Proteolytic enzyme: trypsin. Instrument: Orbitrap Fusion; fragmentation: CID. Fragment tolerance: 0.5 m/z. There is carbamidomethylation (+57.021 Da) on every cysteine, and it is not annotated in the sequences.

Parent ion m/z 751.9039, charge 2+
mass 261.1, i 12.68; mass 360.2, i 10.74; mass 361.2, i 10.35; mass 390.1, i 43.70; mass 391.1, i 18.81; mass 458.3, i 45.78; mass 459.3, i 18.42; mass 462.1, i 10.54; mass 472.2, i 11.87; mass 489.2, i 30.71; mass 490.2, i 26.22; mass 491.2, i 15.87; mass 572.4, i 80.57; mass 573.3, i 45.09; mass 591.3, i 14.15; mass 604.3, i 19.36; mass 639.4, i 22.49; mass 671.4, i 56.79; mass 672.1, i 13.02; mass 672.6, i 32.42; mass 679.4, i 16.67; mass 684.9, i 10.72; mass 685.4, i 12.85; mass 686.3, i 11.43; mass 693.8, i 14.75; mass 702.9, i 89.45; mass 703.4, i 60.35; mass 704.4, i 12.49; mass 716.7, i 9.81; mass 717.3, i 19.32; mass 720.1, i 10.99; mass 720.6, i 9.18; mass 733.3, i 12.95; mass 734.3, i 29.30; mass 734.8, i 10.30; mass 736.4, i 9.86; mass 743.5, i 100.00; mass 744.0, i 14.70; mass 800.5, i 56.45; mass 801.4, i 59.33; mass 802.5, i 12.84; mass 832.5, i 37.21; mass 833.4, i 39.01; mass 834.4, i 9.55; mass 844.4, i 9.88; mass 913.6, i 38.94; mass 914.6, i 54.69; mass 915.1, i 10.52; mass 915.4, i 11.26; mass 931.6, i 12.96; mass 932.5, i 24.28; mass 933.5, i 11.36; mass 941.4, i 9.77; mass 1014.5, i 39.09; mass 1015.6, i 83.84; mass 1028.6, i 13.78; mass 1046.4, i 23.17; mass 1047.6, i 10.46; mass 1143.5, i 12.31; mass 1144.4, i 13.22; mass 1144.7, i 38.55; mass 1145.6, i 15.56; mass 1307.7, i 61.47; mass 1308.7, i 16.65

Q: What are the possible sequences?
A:
1. VPYETLEVNPLTK (99%)

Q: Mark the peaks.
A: 361.2 (y3+ +LTK), 458.3 (y4+ +P), 572.4 (y5+ +N), 671.4 (y6+ +V), 800.5 (y7+ +E), 913.6 (y8+ +L), 1014.5 (y9+ +T), 1143.5 (y10+ +E), 360.2 (b3+ +VPY), 489.2 (b4+ +E), 703.4 (b6+ +TL), 832.5 (b7+ +E), 931.6 (b8+ +V), 685.4 (b6-H2O+), 1028.6 (b9-NH3+), 459.3 (y4+ iso1), 704.4 (b6+ iso1)

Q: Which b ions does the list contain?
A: b3, b4, b6, b7 and b8.

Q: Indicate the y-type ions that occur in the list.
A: y3, y4, y5, y6, y7, y8, y9 and y10.

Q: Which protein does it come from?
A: Prostaglandin E synthase 2 (AB1Y20_001201, A0AB34KCW6), residues 69 to 81.

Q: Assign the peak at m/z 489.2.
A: The identity of the m/z 489.2 peak is b4+: the first 4 residues (VPYE), charge 1+.